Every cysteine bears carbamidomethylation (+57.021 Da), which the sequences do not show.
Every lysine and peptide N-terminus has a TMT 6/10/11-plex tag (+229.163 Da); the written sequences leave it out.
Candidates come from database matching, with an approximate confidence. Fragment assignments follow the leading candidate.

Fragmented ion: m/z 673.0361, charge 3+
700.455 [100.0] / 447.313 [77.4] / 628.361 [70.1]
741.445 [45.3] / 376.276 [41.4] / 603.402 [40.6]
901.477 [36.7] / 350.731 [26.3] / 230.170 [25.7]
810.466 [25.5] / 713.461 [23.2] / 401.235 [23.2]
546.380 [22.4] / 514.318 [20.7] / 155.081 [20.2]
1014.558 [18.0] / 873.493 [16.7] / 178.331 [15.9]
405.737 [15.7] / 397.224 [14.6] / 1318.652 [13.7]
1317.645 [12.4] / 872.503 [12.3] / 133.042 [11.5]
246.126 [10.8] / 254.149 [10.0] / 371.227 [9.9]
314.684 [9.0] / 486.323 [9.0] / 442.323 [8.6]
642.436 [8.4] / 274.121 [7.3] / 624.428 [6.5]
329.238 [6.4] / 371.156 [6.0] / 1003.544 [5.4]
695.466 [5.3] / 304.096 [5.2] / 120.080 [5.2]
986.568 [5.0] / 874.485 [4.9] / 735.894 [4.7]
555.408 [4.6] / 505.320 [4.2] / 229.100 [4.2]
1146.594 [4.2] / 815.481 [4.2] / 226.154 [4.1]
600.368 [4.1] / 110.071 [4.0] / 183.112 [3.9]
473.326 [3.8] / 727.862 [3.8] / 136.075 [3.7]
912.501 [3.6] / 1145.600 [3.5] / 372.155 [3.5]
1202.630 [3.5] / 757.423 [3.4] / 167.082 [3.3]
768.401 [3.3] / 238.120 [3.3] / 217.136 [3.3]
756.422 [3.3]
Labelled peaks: 376.276 (y1), 447.313 (y2), 546.380 (y3), 603.402 (y4), 700.455 (y5), 350.731 (y5²⁺), 815.481 (y6), 872.503 (y7), 1003.544 (y8), 401.235 (b2), 514.318 (b3), 628.361 (b4), 741.445 (b5), 901.477 (b6), 1014.558 (b7), 1145.600 (b8), 1202.630 (b9), 1317.645 (b10), 486.323 (a3), 600.368 (a4), 986.568 (a7), 155.081 (int PG), 246.126 (int IC-CO), 254.149 (int PGV), 274.121 (int IC), 304.096 (int MGD), 133.042 (imm(C(cam))), 230.170 (cleaved tag), 1146.594 (b8 M+1), 1318.652 (b10 M+1)
Sequences that fit:
- GNINICLMGDPGVAK [99%]
Calculated monoisotopic mass: 2016.0902 Da
Precursor mass error: -1.8 ppm
Share of listed intensity explained: 73%
From protein: DNA replication licensing factor MCM7 (MCM7, P33993)
Measured neutral mass: 2016.086 Da

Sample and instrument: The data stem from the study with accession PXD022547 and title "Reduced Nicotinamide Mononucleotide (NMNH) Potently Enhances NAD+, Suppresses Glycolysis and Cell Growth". The sample was obtained from Homo sapiens. Sample conditions: material: cultured cells. The enzyme used for digestion was trypsin. Spectra were recorded on Orbitrap Fusion Lumos using HCD fragmentation.